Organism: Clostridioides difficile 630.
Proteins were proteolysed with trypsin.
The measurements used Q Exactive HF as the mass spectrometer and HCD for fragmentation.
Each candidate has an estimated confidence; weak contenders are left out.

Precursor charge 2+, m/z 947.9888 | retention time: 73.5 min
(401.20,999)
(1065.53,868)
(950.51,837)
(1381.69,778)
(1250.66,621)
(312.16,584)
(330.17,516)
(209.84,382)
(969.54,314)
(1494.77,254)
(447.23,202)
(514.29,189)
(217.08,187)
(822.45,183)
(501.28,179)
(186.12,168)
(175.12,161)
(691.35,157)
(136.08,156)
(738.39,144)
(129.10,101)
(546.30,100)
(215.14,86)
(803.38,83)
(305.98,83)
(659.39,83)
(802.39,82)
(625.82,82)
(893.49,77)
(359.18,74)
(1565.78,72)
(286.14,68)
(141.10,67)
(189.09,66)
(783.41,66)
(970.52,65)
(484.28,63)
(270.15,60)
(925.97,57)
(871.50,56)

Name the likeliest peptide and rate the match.
1) DTLAIMK(+57.02)DGAYIVNTGR (prob. 90%)

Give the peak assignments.
immonium Y at 136.08 | y1 at 175.12 | a2 at 189.09 | TL internal at 215.14 | b2 at 217.08 | b3-18 at 312.16 | b3 at 330.17 | b4 at 401.20 | y4 at 447.23 | b5 at 514.29 | y5 at 546.30 | y11^2 at 625.82 | y6 at 659.39 | y12^2 at 691.35 | y14^2 at 783.41 | y7 at 822.45 | y8 at 893.49 | y9 at 950.51 | y10 at 1065.53 | y11 at 1250.66 | y12 at 1381.69 | y13 at 1494.77

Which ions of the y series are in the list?
y1, y4, y5, y6, y7, y8, y9, y10, y11, y12, y13 and y14.

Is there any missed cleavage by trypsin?
None present.